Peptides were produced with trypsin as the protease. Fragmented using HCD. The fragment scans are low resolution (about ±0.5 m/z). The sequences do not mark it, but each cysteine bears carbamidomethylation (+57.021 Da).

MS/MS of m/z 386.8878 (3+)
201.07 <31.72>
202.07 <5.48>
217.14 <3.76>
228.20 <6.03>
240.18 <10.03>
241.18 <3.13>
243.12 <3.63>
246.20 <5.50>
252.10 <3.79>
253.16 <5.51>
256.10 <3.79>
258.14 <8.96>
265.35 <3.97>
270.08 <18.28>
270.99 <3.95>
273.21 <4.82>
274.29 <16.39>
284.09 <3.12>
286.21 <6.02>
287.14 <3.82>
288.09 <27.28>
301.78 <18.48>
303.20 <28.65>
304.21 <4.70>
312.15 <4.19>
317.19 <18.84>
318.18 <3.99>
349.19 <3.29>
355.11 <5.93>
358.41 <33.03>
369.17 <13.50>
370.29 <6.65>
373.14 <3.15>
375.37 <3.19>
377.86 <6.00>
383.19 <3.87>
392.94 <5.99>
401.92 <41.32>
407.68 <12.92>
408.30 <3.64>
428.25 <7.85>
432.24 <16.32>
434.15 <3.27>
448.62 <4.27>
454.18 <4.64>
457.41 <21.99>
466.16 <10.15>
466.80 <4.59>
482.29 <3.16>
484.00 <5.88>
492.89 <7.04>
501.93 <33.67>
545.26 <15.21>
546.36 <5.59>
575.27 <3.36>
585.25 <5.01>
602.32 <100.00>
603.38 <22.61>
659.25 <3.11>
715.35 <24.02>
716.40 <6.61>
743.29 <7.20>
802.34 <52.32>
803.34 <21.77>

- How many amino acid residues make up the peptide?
  A total of 11 residues.

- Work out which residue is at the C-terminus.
  Residue: arginine (R).

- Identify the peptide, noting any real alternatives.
  GVAESLGLEKR (99%)

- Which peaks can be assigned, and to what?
  228.20: b3, 270.08: b6-18(2+), 301.78: y5(2+), 303.20: y2, 358.41: y6(2+), 401.92: y7(2+), 432.24: y3, 457.41: y8-18(2+), 466.16: y8(2+), 501.93: y9(2+), 545.26: y4, 546.36: y4 iso1, 602.32: y5, 603.38: y5 iso1, 715.35: y6, 716.40: y6 iso1, 802.34: y7, 803.34: y7 iso1

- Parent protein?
  Urease subunit alpha (ureC, P77837), residues 502 to 512.

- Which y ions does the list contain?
  y2, y3, y4, y5, y6, y7, y8 and y9.

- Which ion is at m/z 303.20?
  Ion y2 is the peak at m/z 303.20: the last 2 residues (KR), charge 1+.